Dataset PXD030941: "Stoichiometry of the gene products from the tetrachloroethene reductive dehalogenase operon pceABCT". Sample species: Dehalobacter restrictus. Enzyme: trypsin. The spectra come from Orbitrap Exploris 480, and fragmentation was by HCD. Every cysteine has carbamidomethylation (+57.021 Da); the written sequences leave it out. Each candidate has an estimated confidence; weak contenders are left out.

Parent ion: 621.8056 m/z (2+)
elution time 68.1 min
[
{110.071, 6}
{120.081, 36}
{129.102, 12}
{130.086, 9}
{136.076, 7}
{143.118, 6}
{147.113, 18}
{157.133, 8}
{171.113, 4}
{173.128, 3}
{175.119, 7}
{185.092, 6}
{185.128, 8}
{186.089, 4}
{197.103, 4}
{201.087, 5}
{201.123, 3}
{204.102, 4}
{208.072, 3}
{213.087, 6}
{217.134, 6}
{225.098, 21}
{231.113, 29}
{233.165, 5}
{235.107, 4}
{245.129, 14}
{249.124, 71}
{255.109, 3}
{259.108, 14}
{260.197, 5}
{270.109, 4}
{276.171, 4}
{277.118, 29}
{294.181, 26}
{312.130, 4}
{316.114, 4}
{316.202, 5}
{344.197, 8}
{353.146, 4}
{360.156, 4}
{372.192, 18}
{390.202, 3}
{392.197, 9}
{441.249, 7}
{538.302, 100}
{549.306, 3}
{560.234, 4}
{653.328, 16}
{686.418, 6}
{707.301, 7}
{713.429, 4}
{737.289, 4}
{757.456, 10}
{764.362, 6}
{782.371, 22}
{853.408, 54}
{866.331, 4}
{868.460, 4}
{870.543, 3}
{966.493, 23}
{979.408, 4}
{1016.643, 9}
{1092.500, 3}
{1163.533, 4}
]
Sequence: EFLAEDPFFK, 99%
Mods: none
Calculated monoisotopic mass: 1241.5968 Da
Cleavages seen: 8 of 9
Source protein: Lon protease (lon, A0A857DM85)
Position in protein: 97-106
Taxon: Dehalobacter restrictus
Fragment matches: 120.081: immonium F | 129.102: y1-H2O | 130.086: y1-NH3 | 147.113: y1 | 157.133: internal LA-CO | 185.092: internal DP-CO | 185.128: internal LA | 201.087: internal AE | 213.087: internal DP | 217.134: internal PF-CO | 245.129: internal PF | 249.124: a2 | 259.108: b2-H2O | 276.171: y2-H2O | 277.118: b2 | 294.181: y2 | 316.114: internal AED | 360.156: internal DPF | 372.192: b3-H2O | 390.202: b3 | 392.197: internal PFF | 441.249: y3 | 538.302: y4 | 653.328: y5 | 764.362: y6-H2O | 782.371: y6 | 853.408: y7 | 966.493: y8